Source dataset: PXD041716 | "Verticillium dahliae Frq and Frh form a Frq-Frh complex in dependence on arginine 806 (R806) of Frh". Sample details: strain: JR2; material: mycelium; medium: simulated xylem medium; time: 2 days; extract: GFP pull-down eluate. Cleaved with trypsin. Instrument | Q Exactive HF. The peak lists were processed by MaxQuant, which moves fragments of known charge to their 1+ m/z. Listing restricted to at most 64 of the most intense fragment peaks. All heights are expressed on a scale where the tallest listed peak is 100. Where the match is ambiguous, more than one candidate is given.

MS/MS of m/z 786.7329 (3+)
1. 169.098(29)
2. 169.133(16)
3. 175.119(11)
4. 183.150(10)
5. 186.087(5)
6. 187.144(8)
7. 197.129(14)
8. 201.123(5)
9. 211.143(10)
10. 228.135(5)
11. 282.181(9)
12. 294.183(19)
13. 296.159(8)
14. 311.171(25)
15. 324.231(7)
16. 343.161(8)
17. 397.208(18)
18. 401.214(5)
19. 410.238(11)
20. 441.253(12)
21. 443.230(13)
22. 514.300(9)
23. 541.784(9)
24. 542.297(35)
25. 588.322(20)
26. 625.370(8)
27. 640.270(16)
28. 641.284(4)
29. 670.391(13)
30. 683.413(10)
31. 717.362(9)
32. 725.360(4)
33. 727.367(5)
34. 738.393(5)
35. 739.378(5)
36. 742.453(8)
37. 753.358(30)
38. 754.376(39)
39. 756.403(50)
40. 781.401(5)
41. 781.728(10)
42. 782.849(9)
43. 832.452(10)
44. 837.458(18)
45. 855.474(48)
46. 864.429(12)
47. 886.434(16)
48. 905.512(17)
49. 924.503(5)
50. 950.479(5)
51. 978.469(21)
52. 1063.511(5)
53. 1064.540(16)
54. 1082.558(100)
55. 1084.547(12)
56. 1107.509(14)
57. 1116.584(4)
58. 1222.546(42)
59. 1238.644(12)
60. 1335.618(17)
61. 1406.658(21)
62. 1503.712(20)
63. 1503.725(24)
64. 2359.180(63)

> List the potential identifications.
GQKPPTFVPALDENFEFFFK, probability 0.99

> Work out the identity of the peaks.
b7 756.403
b8 855.474
y9 1222.546
internal PPTFV 542.297
y7 978.469
y11 1406.658
y12 1503.712
y4 588.322
y2 294.183
b8-H2O 837.458
internal PALD 397.208
y10 1335.618
y8 1107.509
internal PPTF 443.230
y6 864.429
y3 441.253
internal PAL 282.181
y5 717.362
internal PPT 296.159
b2 186.087
b17-H2O(2+) 950.479
b7-H2O 738.393
b7-NH3 739.378

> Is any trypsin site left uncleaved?
None.

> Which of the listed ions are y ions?
y2, y3, y4, y5, y6, y7, y8, y9, y10, y11 and y12.